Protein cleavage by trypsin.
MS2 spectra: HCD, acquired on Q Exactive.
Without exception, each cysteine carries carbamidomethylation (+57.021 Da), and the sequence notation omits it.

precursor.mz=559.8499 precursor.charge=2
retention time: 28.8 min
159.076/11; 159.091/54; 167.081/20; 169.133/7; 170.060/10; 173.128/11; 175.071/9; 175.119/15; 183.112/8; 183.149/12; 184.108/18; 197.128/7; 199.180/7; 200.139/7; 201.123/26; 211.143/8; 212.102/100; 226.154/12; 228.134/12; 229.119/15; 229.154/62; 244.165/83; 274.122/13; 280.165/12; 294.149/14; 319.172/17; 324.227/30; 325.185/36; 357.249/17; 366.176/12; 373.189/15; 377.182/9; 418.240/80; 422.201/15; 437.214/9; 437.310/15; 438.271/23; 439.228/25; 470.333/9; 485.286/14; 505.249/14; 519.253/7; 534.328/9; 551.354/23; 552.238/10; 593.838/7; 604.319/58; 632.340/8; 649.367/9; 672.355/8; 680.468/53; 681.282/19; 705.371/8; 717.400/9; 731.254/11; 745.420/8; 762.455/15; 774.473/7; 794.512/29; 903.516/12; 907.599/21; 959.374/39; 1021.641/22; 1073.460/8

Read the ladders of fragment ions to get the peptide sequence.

The precursor appears at m/z 559.8499 with charge 2+; its neutral mass is 1117.685 Da.

Here is the y series, read from the C-terminus and starting from water plus a proton (19.018):
y2 244.165: +225.147 = a gap that may be K + P (this step gives no order)
y3 357.249: +113.084 = L/I
y4 470.333: +113.084 = L/I
y6 680.468: +210.135 = a gap that may be L/I + P (this step gives no order)
y7 794.512: +114.044 = N
y8 907.599: +113.087 = L/I
y9 1021.641: +114.042 = N
How far from the last y ion to MH+? 97.05 = P

b series from the N-terminal end, starting value H+ (1.007):
b2 212.102: +211.095 = a gap that may be N + P (this step gives no order)
b3 325.185: +113.083 = L/I
b4 439.228: +114.043 = N
b6 649.367: +210.139 = a gap that may be L/I + P (this step gives no order)
b7 762.455: +113.088 = L/I
Remainder from the last b ion to MH+ minus water: 338.23 = an open gap

Putting the steps together: PNLN(210.139 Da)LL(225.147 Da). This is not a full sequence. L is written for L/I.

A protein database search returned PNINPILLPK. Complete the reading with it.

210.139 Da is PI, whose residues add up to 210.137.
225.147 Da is PK, whose residues add up to 225.148.
The peptide's calculated mass is 1117.686 Da.

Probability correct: 99%
Fragment ions:
244.165 y2 +PK
357.249 y3 +L
470.333 y4 +L
680.468 y6 +PI
794.512 y7 +N
907.599 y8 +I
1021.641 y9 +N
212.102 b2 +PN
325.185 b3 +I
439.228 b4 +N
649.367 b6 +PI
762.455 b7 +L
226.154 y2-H2O
422.201 b4-NH3
519.253 b5-NH3
632.340 b6-NH3
745.420 b7-NH3
184.108 a2
324.227 PIL internal
437.310 PILL internal
438.271 INPI internal